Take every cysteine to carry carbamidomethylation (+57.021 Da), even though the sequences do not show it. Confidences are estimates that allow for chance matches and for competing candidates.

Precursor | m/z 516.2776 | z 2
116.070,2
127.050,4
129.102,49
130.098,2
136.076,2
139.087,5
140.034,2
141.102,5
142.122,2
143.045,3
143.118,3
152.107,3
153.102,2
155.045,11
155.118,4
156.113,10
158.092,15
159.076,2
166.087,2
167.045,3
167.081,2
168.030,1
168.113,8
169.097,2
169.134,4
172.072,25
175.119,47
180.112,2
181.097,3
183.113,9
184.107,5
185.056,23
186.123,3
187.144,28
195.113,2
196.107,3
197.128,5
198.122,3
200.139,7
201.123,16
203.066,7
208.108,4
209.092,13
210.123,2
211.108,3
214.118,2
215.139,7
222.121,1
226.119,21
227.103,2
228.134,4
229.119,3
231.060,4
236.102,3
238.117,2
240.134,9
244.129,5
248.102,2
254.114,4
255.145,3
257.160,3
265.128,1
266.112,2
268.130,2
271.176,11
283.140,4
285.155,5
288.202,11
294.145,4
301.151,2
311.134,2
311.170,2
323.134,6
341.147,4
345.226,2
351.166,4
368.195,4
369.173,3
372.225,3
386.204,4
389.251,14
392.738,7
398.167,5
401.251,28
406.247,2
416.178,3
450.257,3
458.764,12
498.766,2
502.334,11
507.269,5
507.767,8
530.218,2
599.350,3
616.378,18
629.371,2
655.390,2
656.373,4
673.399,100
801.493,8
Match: DDKGNLTIR
Est. probability: 0.99
Modifications: none
Formula: C42H74N14O16
Theoretical neutral mass: 1030.5407 Da
Error: -0.1 ppm
Bonds covered: 8 of 8
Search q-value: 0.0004
Protein's organism: Mytilus galloprovincialis
Order not fixed by the main ion series: none
Marked peaks: y1 (175.119) | y2 (288.202) | y3 (389.251) | y4 (502.334) | y5 (616.378) | y6 (673.399) | y7 (801.493) | y7++ (401.251) | y8++ (458.764) | b2 (231.060) | b4 (416.178) | b5 (530.218) | y1-NH3 (158.092) | y2-NH3 (271.176) | y3-NH3 (372.225) | y5-NH3 (599.350) | y6-H2O (655.390) | y6-NH3 (656.373) | y7-NH3++ (392.738) | b3-H2O (341.147) | b4-H2O (398.167) | a2 (203.066) | parent-H2O++ (507.269) | parent-NH3++ (507.767) | internal GN (172.072) | internal KG (186.123) | internal LT-CO (187.144) | internal LT-H2O (197.128) | internal NL-CO (200.139) | internal LT (215.139) | internal NL (228.134) | internal DK (244.129) | internal GNL (285.155) | internal DKG (301.151) | internal GNLT (386.204)

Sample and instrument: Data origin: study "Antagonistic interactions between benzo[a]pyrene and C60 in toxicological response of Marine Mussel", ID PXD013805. Origin (species): Mytilus galloprovincialis. Marine mussels were exposed for 3 days to benzo[a]pyrene, fullerene (nC60) or mixtures of benzo[a]pyrene with 1 mg/L nC60, against a DMSO vehicle control, to study the interaction of the two contaminants. Label-free shotgun proteomics of digestive gland tissue (3 pooled mussels per replicate) was used alongside DNA damage biomarkers and chemical uptake measurements. Digestive gland homogenised in RIPA buffer; 100 µg protein digested by FASP with trypsin, STAGE-tip cleanup; nano RSLC separation, positive ESI on Orbitrap Velos Pro, data-dependent top-10 CID, label-free. Conditions of this sample: material: digestive gland. Protease for the digest: trypsin. Spectra were acquired on LTQ Orbitrap Velos.